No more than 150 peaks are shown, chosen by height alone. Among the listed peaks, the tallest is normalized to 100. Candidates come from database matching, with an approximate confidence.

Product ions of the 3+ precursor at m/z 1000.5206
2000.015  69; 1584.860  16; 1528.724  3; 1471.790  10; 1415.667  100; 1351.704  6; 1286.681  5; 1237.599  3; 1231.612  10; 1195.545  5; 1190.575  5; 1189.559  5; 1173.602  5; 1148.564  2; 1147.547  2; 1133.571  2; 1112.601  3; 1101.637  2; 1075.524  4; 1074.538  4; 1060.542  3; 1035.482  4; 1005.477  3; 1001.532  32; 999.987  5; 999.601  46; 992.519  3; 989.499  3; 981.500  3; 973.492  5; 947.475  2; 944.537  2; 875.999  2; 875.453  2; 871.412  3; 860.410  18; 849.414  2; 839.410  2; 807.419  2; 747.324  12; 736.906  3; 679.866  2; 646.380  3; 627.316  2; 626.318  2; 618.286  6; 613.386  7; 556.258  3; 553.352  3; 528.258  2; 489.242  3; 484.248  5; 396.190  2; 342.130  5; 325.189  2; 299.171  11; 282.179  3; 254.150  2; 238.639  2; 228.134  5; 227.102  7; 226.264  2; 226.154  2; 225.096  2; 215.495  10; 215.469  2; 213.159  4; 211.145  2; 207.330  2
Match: NAINAPLLHTSPELLPEDTLLEENAER
Chance of being right: 90%
Next best: none close
PTMs: none
Chemical formula: C130H211N35O46
Calculated mass: 2998.5247 Da
Error: +5.1 ppm
Explained intensity: 44%
Bonds covered: 13 of 26
Protein match: Beta-parvin (parvb, Q6PC42)
Residues: 47-73
Organism: Danio rerio
Order not shown by the fragments: N1-I3, N4-A5, P6-H9, T10-E13, P16-E17, N24-R27
Fragment ions: 489.242 y4, 618.286 y5, 747.324 y6, 860.410 y7, 973.492 y8, 1074.538 y9, 1189.559 y10, 1415.667 y12, 1528.724 y13, 299.171 b3, 484.248 b5, 944.537 b9, 679.866 b13 2+, 1471.790 b14, 1584.860 b15, 396.190 b4-NH3, 211.145 PL internal, 227.102 PE internal, 228.134 IN internal, 282.179 APL internal, 342.130 PED internal, 556.258 PEDTL internal

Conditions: Species sampled: Danio rerio. Sample conditions: material: regenerating mandible tissue. Proteolytic enzyme: trypsin. Acquisition instrument: Q Exactive HF. Peaks come from MaxQuant's processed lists, in which most multiply charged fragments are given as 1+.